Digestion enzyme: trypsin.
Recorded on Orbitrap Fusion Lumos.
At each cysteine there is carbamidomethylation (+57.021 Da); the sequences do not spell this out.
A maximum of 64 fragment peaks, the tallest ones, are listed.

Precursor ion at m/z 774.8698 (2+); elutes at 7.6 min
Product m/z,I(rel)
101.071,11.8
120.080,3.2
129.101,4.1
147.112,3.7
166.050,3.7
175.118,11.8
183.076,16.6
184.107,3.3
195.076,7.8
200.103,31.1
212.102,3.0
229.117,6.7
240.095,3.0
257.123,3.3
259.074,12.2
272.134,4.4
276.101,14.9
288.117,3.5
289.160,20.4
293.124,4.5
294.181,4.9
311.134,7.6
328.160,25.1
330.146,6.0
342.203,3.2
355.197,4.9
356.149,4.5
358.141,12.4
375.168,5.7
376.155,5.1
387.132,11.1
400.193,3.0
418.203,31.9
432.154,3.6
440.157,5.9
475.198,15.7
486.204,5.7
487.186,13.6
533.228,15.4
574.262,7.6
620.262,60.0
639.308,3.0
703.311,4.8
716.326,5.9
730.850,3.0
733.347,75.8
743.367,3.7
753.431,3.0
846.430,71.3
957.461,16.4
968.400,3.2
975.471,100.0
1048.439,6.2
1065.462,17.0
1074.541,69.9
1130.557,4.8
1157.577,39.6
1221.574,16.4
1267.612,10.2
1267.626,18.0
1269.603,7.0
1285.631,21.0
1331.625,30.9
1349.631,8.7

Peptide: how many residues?
Residues: 13.

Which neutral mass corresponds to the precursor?
1547.725 Da, i.e. (m/z − 1.00728) × 2.

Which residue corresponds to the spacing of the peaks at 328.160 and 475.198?
Difference 147.038, in line with methionine (M) with oxidation (residue mass 147.035).

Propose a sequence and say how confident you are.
{"AQQM(ox)VEILSDENR": "very strong"}

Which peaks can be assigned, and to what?
y(1) 175.12 | y(2) 289.16 | y(3) 418.20 | y(4) 533.23 | y(5) 620.26 | y(6) 733.35 | y(7) 846.43 | y(8) 975.47 | y(9) 1074.54 | y(10) 1221.57 | y(11) 1349.63 | b(2) 200.10 | b(3) 328.16 | b(4) 475.20 | b(5) 574.26 | b(6) 703.31 | y(2)-NH3 272.13 | y(3)-H2O 400.19 | y(8)-H2O 957.46 | y(10)-CH4SO 1157.58 | y(11)-CH4SO 1285.63 | y(11)-H2O 1331.63 | b(2)-NH3 183.08 | b(3)-NH3 311.13 | b(6)-CH4SO 639.31 | internal VE 229.12 | internal QQ 257.12 | internal QM(ox) 276.10 | internal VEI 342.20 | internal M(ox)VE-H2O 358.14 | internal QM(ox)V 375.17 | internal M(ox)VE 376.16 | imm(Q) 101.07

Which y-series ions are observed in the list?
y1, y2, y3, y4, y5, y6, y7, y8, y9, y10 and y11.